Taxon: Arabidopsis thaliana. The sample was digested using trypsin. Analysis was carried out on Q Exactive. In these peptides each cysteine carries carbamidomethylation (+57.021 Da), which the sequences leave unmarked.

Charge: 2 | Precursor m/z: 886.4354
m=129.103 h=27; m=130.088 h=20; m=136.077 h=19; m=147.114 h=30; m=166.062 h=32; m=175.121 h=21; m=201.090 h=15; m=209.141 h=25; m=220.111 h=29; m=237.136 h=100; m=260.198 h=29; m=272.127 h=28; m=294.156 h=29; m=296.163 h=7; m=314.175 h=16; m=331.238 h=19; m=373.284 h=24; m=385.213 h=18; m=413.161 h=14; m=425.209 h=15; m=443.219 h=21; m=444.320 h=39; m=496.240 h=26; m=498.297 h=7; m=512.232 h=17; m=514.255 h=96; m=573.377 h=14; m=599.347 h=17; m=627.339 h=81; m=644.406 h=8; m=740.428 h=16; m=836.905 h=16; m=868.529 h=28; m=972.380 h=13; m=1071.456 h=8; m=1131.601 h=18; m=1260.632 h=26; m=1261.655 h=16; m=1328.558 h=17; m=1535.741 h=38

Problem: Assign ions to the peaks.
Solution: y_1-H2O 129.103; y_1-NH3 130.088; y_1 147.114; a_2 209.141; b_2 237.136; y_2 260.198; b_3 294.156; y_3 331.238; internal HGW[Dioxidation] 413.161; y_4 444.320; b_4 512.232; y_14++ 836.905; b_8 972.380; b_9 1071.456; y_10 1131.601; y_11 1260.632; b_11 1328.558; y_13 1535.741

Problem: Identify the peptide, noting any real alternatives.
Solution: VHGW[Dioxidation]ETDDVEQIAIK
Probability: 90%
Close rivals: none in contention

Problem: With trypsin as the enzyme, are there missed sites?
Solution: There are none.